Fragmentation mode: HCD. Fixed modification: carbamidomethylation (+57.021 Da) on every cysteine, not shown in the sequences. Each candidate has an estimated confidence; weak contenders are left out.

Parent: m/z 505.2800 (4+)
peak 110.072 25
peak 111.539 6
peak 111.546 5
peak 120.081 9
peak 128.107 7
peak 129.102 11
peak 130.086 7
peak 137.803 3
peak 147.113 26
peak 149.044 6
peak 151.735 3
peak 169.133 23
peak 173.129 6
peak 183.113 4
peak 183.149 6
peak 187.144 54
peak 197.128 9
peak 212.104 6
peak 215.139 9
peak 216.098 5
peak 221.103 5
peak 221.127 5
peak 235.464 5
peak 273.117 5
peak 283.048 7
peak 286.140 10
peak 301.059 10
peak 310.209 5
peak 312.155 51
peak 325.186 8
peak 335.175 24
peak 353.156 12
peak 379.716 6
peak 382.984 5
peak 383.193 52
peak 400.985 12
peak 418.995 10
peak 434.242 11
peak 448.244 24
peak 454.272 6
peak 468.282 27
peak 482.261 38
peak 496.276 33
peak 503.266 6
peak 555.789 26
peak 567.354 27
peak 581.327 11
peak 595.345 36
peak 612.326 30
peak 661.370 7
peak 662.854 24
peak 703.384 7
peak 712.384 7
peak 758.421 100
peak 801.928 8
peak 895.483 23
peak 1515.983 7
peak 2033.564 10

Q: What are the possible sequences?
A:
  LPVDAVVTLSQHPNIVGMK, 90%

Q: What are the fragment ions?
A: imm H (110.072), y(1)-H2O (129.102), y(1)-NH3 (130.086), y(1) (147.113), PV-CO internal (169.133), a(2) (183.149), TL-CO internal (187.144), PV internal (197.128), PN internal (212.104), TL internal (215.139), SQ internal (216.098), VDA internal (286.140), b(3) (310.209), PVD internal (312.155), PNI internal (325.186), y(3) (335.175), SQH internal (353.156), y(7) 2+ (379.716), PVDA internal (383.193), y(4) (434.242), y(8) 2+ (448.244), a(5) (468.282), PVDAV internal (482.261), b(5) (496.276), y(10) 2+ (555.789), PVDAVV internal (581.327), b(6) (595.345), y(11) 2+ (612.326), y(6) (661.370), y(12) 2+ (662.854), y(13)-H2O 2+ (703.384), y(13) 2+ (712.384), y(7) (758.421), y(8) (895.483)